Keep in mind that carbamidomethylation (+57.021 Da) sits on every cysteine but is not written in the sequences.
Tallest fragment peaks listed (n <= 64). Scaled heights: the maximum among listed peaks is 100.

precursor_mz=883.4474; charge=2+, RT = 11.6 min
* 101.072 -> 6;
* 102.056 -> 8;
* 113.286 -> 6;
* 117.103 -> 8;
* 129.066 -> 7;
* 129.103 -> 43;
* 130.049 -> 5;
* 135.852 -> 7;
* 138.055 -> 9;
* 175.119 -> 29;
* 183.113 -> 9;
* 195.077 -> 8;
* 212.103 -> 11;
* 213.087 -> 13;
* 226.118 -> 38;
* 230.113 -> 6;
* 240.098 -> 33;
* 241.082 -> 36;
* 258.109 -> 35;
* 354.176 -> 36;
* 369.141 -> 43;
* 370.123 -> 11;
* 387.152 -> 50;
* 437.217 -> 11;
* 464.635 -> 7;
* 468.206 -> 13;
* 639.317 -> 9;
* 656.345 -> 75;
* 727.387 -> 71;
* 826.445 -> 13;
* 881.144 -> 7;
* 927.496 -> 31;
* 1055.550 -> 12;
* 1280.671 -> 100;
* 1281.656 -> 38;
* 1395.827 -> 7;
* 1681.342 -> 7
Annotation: 175.119 y1, 656.345 y5, 727.387 y6, 826.445 y7, 927.496 y8, 1055.550 y9, 1280.671 y11, 258.109 b2, 387.152 b3, 639.317 y5-17, 240.098 b2-18, 241.082 b2-17, 369.141 b3-18, 370.123 b3-17, 468.206 b4-18, 101.072 a1, 230.113 a2, 226.118 int. PQ, 354.176 int. PQQ, 102.056 Imm-E
Peptide call: QEEVPQQTVAPQQQR [0.99]
Mods: none
Chemical formula: C73H120N24O27
Calculated mass: 1764.8755 Da
Mass error: +2.7 ppm
Explained intensity: 76%
Cleavages seen: 9 of 14
Source protein: Tumor necrosis factor receptor superfamily member 10C (TNFRSF10C, O14798)
Precursor neutral mass: 1764.880 Da

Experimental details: Biological source: Homo sapiens. Recorded for this sample: strain: HUVEC (primary human umbilical vein endothelial cells); material: endothelial cells; treatment: interleukin 1-beta; extract: cytoplasmic fraction; method: Q Exactive, data-dependent acquisition, label-free. The protein sample was treated with trypsin for digestion. Ion dissociation was performed by HCD.